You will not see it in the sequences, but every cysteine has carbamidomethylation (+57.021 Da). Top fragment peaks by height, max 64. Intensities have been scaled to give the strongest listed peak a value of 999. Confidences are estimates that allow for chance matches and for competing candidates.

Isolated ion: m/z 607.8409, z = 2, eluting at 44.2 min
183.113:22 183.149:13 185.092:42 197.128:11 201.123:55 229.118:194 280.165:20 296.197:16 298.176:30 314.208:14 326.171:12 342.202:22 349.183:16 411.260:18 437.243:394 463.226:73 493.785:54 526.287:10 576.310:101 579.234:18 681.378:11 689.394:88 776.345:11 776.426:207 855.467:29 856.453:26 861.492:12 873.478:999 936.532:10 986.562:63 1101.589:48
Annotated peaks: 349.183 is y3 | 463.226 is y4 | 576.310 is y5 | 689.394 is y6 | 776.426 is y7 | 873.478 is y8 | 437.243 is y8(2+) | 986.562 is y9 | 493.785 is y9(2+) | 1101.589 is y10 | 229.118 is b2 | 342.202 is b3 | 526.287 is b5 | 855.467 is y8-18 | 856.453 is y8-17 | 201.123 is a2 | 314.208 is a3 | 185.092 is int. PS | 280.165 is int. IPS-18 | 298.176 is int. IPS | 326.171 is int. DIP | 411.260 is int. IPSL
Best hit: IDIPSLLNSSR (confidence 99%)
Mods: none; Molecular formula: C52H91N15O18; Precursor error: +0.5 ppm; Explained intensity: 95%; Bonds covered: 8 of 10; Taxon: Chaetomium thermophilum

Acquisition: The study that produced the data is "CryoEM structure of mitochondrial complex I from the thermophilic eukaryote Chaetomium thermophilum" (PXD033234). The sample analysed here came from Thermochaetoides thermophila. Sample details: material: purified mitochondrial complex I. The proteins had been digested by trypsin. Acquired on Orbitrap Fusion Lumos with HCD.